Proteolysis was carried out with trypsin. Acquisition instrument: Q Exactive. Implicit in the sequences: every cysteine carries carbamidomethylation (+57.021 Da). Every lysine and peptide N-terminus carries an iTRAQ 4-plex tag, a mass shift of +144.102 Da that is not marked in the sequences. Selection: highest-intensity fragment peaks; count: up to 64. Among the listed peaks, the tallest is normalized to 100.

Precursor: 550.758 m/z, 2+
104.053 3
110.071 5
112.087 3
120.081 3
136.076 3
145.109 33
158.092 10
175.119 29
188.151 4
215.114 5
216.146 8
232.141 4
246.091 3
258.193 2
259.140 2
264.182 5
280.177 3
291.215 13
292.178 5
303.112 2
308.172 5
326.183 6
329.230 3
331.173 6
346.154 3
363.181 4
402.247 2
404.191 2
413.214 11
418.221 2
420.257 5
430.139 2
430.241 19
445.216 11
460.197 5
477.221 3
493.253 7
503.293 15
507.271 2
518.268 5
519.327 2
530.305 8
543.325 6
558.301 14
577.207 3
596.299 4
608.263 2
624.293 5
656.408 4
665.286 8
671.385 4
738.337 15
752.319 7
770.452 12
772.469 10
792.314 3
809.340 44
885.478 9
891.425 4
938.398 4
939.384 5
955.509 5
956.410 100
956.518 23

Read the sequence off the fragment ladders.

With m/z 550.758 and charge 2+, the precursor has a neutral mass of 1099.501 Da.

Here is the y series, read from the C-terminus and starting from water plus a proton (19.018):
y1 175.119: +156.101 = R
y2 232.141: +57.022 = G
y3 363.181: +131.040 = M
y4 477.221: +114.040 = N
y5 608.263: +131.042 = M
y6 665.286: +57.023 = G
y7 752.319: +87.033 = S
y8 809.340: +57.021 = G
Remaining mass between the last y ion and MH+: 291.17 = F with the terminal +144.10

b series read N-terminus first; origin at a proton (1.007):
b1 292.178: +291.171 = F with the terminal +144.10
b? 493.253: +201.075 = a mass that would fit N + S
b? 624.293: +131.040 = M
b? 738.337: +114.044 = N
Difference between MH+ less water and the last b ion: 344.16 = residues left unassigned

Assigned peptide FGSGMNMGR, theoretical mass 1099.502 Da.

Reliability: 99%
Fragment assignments: imm(M) 104.053; imm(R-NH3) 112.087; imm(F) 120.081; intact tag 145.109; y1-NH3 158.092; y1 175.119; y2-NH3 215.114; y2 232.141; a1 264.182; b1 292.178; int. GMN 303.112; y3-NH3 346.154; y3 363.181; b3-H2O 418.221; y4-NH3 460.197; y4 477.221; b4 493.253; a5 596.299; y5 608.263; b5 624.293; y6 665.286; b6 738.337; y7 752.319; y8-NH3 792.314; y8 809.340